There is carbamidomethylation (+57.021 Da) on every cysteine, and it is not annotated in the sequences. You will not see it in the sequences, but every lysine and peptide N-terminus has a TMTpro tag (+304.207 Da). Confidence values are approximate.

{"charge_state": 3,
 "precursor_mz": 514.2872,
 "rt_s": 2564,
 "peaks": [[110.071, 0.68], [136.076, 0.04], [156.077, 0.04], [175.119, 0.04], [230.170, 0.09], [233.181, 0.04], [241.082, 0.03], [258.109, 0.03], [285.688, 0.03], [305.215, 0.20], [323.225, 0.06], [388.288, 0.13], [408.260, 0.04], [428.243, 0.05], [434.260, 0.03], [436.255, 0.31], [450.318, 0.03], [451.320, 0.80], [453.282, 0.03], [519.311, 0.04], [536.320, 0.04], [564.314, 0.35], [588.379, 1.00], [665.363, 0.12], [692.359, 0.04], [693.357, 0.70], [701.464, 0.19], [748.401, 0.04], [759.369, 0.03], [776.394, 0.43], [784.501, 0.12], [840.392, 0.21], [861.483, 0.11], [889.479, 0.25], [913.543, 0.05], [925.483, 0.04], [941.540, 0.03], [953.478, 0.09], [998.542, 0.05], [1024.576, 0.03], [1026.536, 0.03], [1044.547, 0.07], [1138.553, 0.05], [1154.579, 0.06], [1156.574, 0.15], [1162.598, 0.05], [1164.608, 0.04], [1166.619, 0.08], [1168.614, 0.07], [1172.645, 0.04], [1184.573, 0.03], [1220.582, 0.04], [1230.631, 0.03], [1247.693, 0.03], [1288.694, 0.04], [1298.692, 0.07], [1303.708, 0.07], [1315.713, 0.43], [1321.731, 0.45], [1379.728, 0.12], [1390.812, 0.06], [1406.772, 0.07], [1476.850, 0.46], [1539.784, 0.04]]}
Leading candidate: MQEM[Oxidation]LHK (confidence 99%)
Modified residues: oxidation on M4
Chemical formula: C54[13C]14H115N13[15N]4O18S2
Monoisotopic mass: 1539.8399 Da
Error: -0.1 ppm
Intensity explained: 61%
Backbone bonds with an ion: 6 of 6
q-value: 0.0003
Neutral mass: 1539.840 Da
Residues whose order the peaks leave open: none
What each peak is:
y1: 451.32
y2: 588.38
y3: 701.46
b1: 436.26
b2: 564.31
b3: 693.36
b4: 840.39
b5: 953.48
y4-CH4SO: 784.50
y5-CH4SO: 913.54
b4-CH4SO: 776.39
b5-CH4SO: 889.48
b6-CH4SO: 1026.54
a1: 408.26
a2: 536.32
a3: 665.36
a5: 925.48
internal QE: 258.11
imm(H): 110.07
cleaved tag: 305.22

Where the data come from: Species sampled: Rattus norvegicus. Sample conditions: material: hippocampus; time: young adult (8 weeks old at start); tmt mix: ethanol gavage and water gavage rats; fraction: 4. Enzymatic digestion was performed using trypsin. What were the spectra measured on? Q Exactive HF.